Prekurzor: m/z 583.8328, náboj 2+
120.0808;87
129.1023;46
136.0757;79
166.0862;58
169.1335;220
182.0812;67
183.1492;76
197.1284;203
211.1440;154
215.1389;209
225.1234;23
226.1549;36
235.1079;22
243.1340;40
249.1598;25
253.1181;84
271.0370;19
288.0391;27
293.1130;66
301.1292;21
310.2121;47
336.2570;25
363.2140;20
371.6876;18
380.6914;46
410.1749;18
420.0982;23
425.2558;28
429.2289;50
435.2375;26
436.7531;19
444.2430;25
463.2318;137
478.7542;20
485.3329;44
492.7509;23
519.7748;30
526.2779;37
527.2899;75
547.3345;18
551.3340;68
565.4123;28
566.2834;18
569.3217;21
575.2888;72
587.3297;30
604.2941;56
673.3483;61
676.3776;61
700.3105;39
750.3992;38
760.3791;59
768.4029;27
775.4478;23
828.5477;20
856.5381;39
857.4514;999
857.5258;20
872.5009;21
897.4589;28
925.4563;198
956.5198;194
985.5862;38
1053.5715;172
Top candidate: IPVPRPPVEY (99%)
Modified residues: none
Chemical formula: C56H87N13O14
Intensity explained: 57%
From protein: Fibrillin-1 (FBN1, P35555)
Residues: 425-434
Organism: Homo sapiens
Measured neutral mass: 1165.651 Da
Order not fixed by the main ion series: P4-R5, P6-V8
Interpreted peaks: 136.0757 (imm(Y)), 169.1335 (internal-PV-CO), 182.0812 (y1), 183.1492 (a2), 197.1284 (internal-PV), 211.1440 (b2), 293.1130 (y2-H2O), 310.2121 (b3), 429.2289 (y7²⁺), 527.2899 (y9²⁺), 547.3345 (internal-PVPRP), 604.2941 (y5), 676.3776 (internal-PRPPVE), 828.5477 (a8), 856.5381 (b8), 857.4514 (y7), 956.5198 (y8), 985.5862 (b9), 1053.5715 (y9)

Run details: The sample analysed here came from Homo sapiens. Sample details: extract: HLA-I bound peptides (immunoprecipitation). Digestion protocol: none (no protease). Spectra were recorded on Orbitrap Fusion Lumos using HCD fragmentation.